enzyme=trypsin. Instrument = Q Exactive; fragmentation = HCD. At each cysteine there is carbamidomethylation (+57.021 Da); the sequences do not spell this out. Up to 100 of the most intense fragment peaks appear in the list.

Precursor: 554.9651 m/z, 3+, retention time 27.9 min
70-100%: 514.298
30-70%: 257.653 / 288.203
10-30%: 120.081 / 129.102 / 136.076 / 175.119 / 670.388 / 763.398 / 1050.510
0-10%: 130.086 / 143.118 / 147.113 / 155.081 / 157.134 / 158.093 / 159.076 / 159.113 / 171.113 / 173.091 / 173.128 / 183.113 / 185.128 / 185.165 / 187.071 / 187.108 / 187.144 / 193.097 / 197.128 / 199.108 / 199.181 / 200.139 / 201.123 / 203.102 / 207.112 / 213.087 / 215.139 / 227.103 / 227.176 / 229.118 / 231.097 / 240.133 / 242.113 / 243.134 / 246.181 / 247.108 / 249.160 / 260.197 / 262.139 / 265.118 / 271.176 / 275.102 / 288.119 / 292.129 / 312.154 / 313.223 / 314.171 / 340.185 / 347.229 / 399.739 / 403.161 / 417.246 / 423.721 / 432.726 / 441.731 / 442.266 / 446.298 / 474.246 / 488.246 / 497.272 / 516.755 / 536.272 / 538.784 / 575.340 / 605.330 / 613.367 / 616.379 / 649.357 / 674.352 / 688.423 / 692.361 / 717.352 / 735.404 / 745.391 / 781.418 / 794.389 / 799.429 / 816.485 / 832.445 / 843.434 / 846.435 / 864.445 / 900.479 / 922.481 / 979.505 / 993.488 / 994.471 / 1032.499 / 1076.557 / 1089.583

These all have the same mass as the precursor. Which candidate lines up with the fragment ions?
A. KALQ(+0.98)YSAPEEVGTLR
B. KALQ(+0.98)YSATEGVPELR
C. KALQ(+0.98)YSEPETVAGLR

Result: B, KALQ(+0.98)YSATEGVPELR. Match counts for b and y ions: 9 for A, 19 for B and 8 for C.

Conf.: high, 99%
Peak assignments:
- Imm-Y, 136.076
- internal AT-H2O, 155.081
- internal AL-CO, 157.134
- y1-NH3, 158.093
- internal SA, 159.076
- internal AT, 173.091
- y1, 175.119
- b2-NH3, 183.113
- internal AL, 185.128
- internal EG, 187.071
- internal VP, 197.128
- internal PE-CO, 199.108
- b2, 200.139
- internal TE-CO, 203.102
- internal TE-H2O, 213.087
- internal LQ(+0.98)-CO, 215.139
- internal PE, 227.103
- internal TE, 231.097
- internal LQ(+0.98), 243.134
- y4^2, 257.653
- y2-NH3, 271.176
- internal TEG, 288.119
- y2, 288.203
- b3, 313.223
- internal ALQ(+0.98), 314.171
- internal PEL, 340.185
- y3, 417.246
- b8-H2O^2, 423.721
- b8^2, 432.726
- b4, 442.266
- b9-H2O^2, 488.246
- y4-NH3, 497.272
- y4, 514.298
- b10-H2O^2, 516.755
- b5, 605.330
- y5, 613.367
- y6, 670.388
- b6-H2O, 674.352
- b6, 692.361
- a7, 735.404
- b7-H2O, 745.391
- b7, 763.398
- y7-H2O, 781.418
- y7, 799.429
- b8-H2O, 846.435
- b8, 864.445
- y8, 900.479
- b9, 993.488
- b10-H2O, 1032.499
- b10, 1050.510